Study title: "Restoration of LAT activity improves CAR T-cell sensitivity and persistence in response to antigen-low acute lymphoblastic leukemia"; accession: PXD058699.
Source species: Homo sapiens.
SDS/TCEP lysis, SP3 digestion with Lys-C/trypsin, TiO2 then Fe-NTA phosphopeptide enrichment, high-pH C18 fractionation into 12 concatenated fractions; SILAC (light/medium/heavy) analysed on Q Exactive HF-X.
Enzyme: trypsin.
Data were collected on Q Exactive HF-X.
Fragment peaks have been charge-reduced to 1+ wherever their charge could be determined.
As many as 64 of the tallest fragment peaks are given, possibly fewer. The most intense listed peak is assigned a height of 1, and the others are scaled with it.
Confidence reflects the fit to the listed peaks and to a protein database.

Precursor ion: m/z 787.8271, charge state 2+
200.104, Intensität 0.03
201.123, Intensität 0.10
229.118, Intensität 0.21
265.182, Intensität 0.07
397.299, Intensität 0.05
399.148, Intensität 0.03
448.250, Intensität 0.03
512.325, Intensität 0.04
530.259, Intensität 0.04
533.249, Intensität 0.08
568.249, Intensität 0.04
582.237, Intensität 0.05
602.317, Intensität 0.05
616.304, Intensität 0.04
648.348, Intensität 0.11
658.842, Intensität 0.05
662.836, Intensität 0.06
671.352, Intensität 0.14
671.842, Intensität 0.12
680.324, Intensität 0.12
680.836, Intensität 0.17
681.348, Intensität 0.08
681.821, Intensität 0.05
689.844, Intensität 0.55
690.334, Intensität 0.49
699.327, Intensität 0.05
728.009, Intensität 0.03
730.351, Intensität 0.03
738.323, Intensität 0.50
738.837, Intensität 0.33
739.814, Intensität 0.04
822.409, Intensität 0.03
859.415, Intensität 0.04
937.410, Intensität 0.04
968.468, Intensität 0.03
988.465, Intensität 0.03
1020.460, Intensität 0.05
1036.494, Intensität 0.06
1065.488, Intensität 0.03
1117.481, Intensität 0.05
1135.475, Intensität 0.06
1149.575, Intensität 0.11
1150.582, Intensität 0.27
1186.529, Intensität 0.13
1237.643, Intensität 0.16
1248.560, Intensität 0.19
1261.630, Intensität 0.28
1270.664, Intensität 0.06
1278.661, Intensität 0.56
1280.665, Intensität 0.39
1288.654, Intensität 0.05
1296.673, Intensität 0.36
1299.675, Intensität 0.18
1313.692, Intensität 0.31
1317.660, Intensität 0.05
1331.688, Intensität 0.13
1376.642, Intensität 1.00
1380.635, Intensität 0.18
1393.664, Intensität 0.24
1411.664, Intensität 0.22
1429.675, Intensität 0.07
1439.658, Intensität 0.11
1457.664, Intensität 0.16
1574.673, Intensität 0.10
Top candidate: VELS(+79.97)ES(+79.97)EEDK(+4.03)GGK(+4.03)
Assignment confidence: 90%
Monoisotopic mass: 1573.6401 Da
Error: -0.3 ppm
Matched intensity: 12%
Bond coverage: 5 of 12
Protein: Serine/arginine repetitive matrix protein 1 (SRRM1, Q8IYB3)
Position in protein: 460-472
Protein's organism: Homo sapiens
Measured neutral mass: 1573.640 Da
Order taken from the database: V1-E2, L3-E5, S6-E8, G11-K13
Interpreted peaks: 265.182 -> y3; 397.299 -> y4; 512.325 -> y5; 937.410 -> y8; 229.118 -> b2; 968.468 -> y9-H3PO4; 1135.475 -> y10-H3PO4; 568.249 -> y10-H3PO4^2; 1248.560 -> y11-H3PO4; 201.123 -> a2; 738.837 -> precursor-H3PO4^2